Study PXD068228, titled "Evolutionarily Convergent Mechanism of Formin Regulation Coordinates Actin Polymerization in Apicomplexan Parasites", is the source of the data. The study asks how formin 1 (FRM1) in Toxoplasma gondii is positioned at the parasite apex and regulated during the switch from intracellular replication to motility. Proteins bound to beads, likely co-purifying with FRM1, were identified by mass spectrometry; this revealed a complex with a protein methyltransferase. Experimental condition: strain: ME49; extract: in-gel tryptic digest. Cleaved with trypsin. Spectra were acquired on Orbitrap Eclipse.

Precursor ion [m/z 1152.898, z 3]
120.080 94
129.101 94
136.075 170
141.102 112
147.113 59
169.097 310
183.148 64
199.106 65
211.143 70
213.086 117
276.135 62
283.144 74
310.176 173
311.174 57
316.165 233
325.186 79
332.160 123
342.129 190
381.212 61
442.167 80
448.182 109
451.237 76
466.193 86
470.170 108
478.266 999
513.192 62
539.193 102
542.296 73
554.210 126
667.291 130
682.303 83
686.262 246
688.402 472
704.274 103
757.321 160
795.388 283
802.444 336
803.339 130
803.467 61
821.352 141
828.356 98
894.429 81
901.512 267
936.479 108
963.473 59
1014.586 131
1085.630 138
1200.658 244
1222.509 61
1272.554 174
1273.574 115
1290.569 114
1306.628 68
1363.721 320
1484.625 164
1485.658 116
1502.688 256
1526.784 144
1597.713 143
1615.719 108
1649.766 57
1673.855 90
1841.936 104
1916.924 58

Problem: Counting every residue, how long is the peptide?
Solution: 30 residues in total.

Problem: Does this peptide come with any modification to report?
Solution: Yes, it has carbamidomethylation on C4.

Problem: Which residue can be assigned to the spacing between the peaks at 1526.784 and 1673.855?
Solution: It works out to 147.071, which fits phenylalanine (F) (residue mass 147.068).

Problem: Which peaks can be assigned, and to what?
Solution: 147.113 [y1], 310.176 [y2], 381.212 [y3], 478.266 [y4], 688.402 [y6], 802.444 [y7], 901.512 [y8], 1014.586 [y9], 1085.630 [y10], 1200.658 [y11], 1363.721 [y12], 1526.784 [y13], 1673.855 [y14], 1841.936 [y16], 821.352 [b7], 1290.569 [b11], 1615.719 [b14], 129.101 [y1-H2O], 470.170 [b4-H2O], 704.274 [b6-H2O], 803.339 [b7-H2O], 1272.554 [b11-H2O], 1484.625 [b13-H2O], 1597.713 [b14-H2O], 199.106 [a2], 141.102 [int(PA-CO)], 169.097 [int(PA)], 183.148 [int(LP-CO)], 211.143 [int(LP)], 213.086 [int(DP)], 316.165 [int(PAF)], 325.186 [int(NPL)], 332.160 [int(PAY)], 342.129 [int(PED)], 542.296 [int(PLPAY)], 554.210 [int(PEDPD)], 667.291 [int(PEDPDL)], 757.321 [int(PAFYYD)], 120.080 [immonium F], 136.075 [immonium Y]

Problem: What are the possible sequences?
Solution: EPTC[+57.0215]SFVKPEDPDLPAFYYDAIVNPLPAYK
Probability correct: 0.99